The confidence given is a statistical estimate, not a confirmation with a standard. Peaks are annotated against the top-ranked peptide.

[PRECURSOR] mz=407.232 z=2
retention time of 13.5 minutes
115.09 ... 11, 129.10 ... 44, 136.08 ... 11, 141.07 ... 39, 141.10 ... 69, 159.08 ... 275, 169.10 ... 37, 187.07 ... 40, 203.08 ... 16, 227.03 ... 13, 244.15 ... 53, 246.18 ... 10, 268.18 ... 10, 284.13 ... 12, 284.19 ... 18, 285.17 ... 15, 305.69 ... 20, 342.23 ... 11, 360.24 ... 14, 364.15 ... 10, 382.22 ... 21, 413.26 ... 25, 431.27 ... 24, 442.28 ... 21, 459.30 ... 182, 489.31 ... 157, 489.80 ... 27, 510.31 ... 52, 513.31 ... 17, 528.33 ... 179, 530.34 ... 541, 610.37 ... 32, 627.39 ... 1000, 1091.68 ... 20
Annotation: {"246.18": "y2 +KV", "459.30": "y4 +GR", "530.34": "y5 +A", "627.39": "y6 +P", "187.07": "b2 +DA", "284.13": "b3 +P", "442.28": "y4-17", "513.31": "y5-17", "610.37": "y6-17", "305.69": "y6-17^2", "159.08": "a2", "141.10": "internal AP-28", "169.10": "internal AP", "285.17": "internal AGR", "342.23": "internal GRK", "382.22": "internal PAGR", "413.26": "internal AGRK", "510.31": "internal PAGRK"}
Possible peptides:
- DAPAGRKV (confidence 0.95)
Mods: none
Formula: C34H60N12O11
Calculated mass: 812.4505 Da
Intensity explained: 79%
Cleavages seen: 4 of 7
From protein: Large ribosomal subunit protein uL2 (RPL8, P62917)
Position in protein: 228-235
Organism: Homo sapiens
Stretches of unproven order: D1-A2, G5-R6, K7-V8

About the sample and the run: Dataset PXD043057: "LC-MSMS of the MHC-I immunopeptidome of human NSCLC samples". Organism: Homo sapiens. Sample conditions: material: lung tumor tissue; clinical group: non-small cell lung carcinoma; extract: MHC class I immunoprecipitation (W6/32), eluted peptides. Measurement was carried out with no protease digestion. For these measurements the instrument was orbitrap.